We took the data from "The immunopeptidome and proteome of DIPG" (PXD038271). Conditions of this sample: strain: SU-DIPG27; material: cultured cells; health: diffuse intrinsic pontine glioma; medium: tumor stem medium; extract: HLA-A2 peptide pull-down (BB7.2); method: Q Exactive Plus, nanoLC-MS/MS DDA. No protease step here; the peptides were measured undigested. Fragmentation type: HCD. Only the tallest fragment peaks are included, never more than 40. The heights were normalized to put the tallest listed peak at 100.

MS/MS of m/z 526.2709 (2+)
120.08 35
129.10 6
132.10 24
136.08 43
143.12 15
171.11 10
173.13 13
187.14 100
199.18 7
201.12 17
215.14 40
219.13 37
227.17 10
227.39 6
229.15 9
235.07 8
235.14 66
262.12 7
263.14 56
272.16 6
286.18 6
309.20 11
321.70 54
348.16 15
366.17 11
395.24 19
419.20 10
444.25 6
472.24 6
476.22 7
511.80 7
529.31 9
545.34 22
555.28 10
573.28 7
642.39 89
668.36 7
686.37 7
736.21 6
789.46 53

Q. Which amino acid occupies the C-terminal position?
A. L/I, that is, leucine or isoleucine.

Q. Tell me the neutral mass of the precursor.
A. 1050.527 Da, found by subtracting 1.00728 from the m/z and multiplying the difference by 2.

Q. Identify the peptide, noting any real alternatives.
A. TLAETGLM(ox)SL
Confidence: confident, 99%
Other possibilities: none found

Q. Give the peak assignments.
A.
132.10: y_1
187.14: a_2
201.12: y_2-H2O
215.14: b_2
219.13: y_2
272.16: internal-TGL
286.18: b_3
348.16: y_3-H2O
366.17: y_3
419.20: internal-TGLM(ox)
555.28: b_6-H2O
573.28: b_6
668.36: b_7-H2O
686.37: b_7

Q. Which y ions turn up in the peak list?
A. y1, y2 and y3.

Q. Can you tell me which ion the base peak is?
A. m/z 187.14 is assigned as a_2, that is, the first 2 residues (TL), charge 1+, minus CO.

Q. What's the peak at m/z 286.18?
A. m/z 286.18 is identified as b_3, representing the first 3 residues (TLA), charge 1+.